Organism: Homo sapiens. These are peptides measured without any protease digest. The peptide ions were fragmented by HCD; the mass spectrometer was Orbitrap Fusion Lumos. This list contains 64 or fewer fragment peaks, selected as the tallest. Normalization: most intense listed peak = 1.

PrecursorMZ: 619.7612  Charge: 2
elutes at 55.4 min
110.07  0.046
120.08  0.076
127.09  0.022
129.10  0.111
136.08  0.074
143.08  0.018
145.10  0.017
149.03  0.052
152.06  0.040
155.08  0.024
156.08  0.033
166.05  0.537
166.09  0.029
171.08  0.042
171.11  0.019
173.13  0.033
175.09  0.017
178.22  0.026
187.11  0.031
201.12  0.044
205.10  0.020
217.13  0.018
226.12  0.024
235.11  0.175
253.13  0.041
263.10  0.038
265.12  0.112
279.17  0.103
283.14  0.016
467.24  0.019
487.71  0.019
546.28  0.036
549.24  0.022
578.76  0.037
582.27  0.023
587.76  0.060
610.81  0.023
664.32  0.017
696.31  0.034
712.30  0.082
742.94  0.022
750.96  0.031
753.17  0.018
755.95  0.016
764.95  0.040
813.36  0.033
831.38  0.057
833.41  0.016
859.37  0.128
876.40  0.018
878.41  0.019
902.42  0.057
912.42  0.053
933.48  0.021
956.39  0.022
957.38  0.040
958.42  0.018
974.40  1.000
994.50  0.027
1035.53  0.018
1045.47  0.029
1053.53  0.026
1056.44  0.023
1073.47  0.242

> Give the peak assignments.
120.08 imm F; 136.08 imm Y; 166.05 y1; 201.12 y2-CH4SO; 235.11 a2; 263.10 b2; 265.12 y2; 467.24 int(FYR); 487.71 b7 2+; 549.24 int(RNYD); 582.27 b4; 587.76 parent-CH4SO 2+; 696.31 b5; 813.36 y6; 831.38 a6; 859.37 b6; 912.42 y7-CH4SO; 956.39 b7-H2O; 957.38 b7-NH3; 974.40 b7; 1045.47 a8; 1056.44 b8-NH3; 1073.47 b8

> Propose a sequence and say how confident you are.
DFYRNYDVM[Oxidation] [firm, 99%]

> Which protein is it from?
Cytochrome c oxidase subunit 6C (COX6C, P09669), residues 51 to 59.